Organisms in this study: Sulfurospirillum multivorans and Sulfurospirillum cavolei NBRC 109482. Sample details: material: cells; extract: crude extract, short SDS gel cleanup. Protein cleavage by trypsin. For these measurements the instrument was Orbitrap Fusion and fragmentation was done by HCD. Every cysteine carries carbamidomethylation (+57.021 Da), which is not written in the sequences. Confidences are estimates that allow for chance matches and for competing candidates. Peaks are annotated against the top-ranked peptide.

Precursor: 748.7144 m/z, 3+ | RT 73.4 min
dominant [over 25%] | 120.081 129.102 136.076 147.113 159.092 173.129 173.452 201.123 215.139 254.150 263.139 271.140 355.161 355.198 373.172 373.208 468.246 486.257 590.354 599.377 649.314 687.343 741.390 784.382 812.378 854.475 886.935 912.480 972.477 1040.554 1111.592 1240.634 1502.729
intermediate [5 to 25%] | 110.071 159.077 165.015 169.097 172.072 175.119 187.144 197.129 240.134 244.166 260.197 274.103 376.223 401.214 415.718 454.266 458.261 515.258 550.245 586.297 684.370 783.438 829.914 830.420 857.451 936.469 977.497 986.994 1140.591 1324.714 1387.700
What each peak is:
110.071 → immonium H
120.081 → immonium F
129.102 → y1-18
147.113 → y1
159.077 → b2
159.092 → immonium W
244.166 → a3
254.150 → b3-18
260.197 → y2
271.140 → int. VNG
355.198 → b4-18
373.208 → b4
454.266 → b5-18
684.370 → y6
741.390 → y7
829.914 → y15(2+)
830.420 → y15(2+) M+1
854.475 → y8
886.935 → y16(2+)
936.469 → y17(2+)
986.994 → y18(2+)
1040.554 → y9
1111.592 → y10
1240.634 → y11
1387.700 → y12
1502.729 → y13
Interpretation: GTITVNGVDFEAWLGGHETIK
Estimated probability: 0.99
Calculated monoisotopic mass: 2243.1222 Da | Mass error: -0.4 ppm | Cleavages seen: 15 of 20 | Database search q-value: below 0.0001 | Source protein: Small ribosomal subunit protein uS9 (rpsI, A0AA86AQJ7) | Observed mass: 2243.121 Da | Residues whose order the peaks leave open: G1-T2, G7-V8, G16-T19